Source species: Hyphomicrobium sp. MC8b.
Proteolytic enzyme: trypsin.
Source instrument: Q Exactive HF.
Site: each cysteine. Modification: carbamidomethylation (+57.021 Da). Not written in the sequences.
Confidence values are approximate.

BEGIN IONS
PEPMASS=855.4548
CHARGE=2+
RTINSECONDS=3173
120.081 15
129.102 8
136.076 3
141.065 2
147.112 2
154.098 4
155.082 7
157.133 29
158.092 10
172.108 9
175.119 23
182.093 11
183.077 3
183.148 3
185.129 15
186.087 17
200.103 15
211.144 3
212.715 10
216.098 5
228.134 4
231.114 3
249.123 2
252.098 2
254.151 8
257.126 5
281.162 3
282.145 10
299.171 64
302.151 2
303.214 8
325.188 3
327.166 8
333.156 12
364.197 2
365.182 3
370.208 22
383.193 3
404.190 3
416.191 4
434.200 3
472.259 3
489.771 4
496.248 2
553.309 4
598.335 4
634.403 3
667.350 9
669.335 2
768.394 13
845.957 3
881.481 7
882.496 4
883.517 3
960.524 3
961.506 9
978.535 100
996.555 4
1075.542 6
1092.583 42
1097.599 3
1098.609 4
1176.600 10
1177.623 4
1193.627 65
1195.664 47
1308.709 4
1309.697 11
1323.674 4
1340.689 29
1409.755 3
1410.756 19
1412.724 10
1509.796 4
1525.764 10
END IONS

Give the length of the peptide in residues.
15 amino acid residues.

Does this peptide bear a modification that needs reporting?
No, there is none to report.

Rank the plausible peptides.
AINAFTNPLTNSYKR
Certainty: confident, 99%

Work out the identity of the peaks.
120.081 -> imm F | 136.076 -> imm Y | 157.133 -> a2 | 158.092 -> y1-NH3 | 175.119 -> y1 | 183.148 -> int. PL-CO | 185.129 -> b2 | 186.087 -> int. NA | 211.144 -> int. PL | 216.098 -> int. TN | 228.134 -> int. IN | 231.114 -> int. FT-H2O | 249.123 -> int. FT | 281.162 -> b3-H2O | 282.145 -> b3-NH3 | 299.171 -> b3 | 303.214 -> y2 | 325.188 -> int. NPL | 333.156 -> int. NAF | 370.208 -> b4 | 434.200 -> int. NAFT | 489.771 -> y8++ | 553.309 -> y4 | 667.350 -> y5 | 768.394 -> y6 | 881.481 -> y7 | 960.524 -> y8-H2O | 961.506 -> y8-NH3 | 978.535 -> y8 | 1075.542 -> y9-NH3 | 1092.583 -> y9 | 1176.600 -> y10-NH3 | 1193.627 -> y10 | 1323.674 -> y11-NH3 | 1340.689 -> y11 | 1525.764 -> y13
Probably co-isolated: QAVTNPTNTFFAIKR (2+), giving 200.103 -> b2 | 634.403 -> y5 | 996.555 -> y8 | 1308.709 -> y11 | 1409.755 -> y12